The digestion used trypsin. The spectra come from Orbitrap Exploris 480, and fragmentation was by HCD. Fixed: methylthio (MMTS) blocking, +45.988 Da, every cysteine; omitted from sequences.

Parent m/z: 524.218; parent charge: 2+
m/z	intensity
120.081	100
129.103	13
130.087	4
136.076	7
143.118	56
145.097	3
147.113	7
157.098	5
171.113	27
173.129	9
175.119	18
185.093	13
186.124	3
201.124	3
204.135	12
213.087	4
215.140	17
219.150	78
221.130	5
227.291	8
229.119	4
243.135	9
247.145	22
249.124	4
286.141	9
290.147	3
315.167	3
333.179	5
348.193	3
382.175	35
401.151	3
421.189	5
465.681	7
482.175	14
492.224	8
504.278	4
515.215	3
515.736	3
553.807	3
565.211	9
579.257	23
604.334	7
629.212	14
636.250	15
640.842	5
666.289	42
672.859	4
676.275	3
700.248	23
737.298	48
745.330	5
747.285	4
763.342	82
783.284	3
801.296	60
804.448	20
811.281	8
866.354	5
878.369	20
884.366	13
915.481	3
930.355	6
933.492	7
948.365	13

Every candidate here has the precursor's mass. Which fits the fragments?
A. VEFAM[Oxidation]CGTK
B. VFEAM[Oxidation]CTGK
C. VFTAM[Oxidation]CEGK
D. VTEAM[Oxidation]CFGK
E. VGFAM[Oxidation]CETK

Which one? C, VFTAM[Oxidation]CEGK.

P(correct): 0.99
Peak assignments: 120.08: Imm-F; 129.10: y1-H2O; 130.09: y1-NH3; 147.11: y1; 186.12: y2-H2O; 204.14: y2; 219.15: a2; 247.15: b2; 315.17: y3-H2O; 333.18: y3; 348.19: b3; 401.15: y7^2+; 465.68: y8-H2O^2+; 482.18: y4; 492.22: precursor-CH4SO^2+; 515.22: precursor-H2O^2+; 565.21: y5-CH4SO; 629.21: y5; 636.25: y6-CH4SO; 700.25: y6; 737.30: y7-CH4SO; 783.28: y7-H2O; 801.30: y7; 884.37: y8-CH4SO; 930.36: y8-H2O; 948.37: y8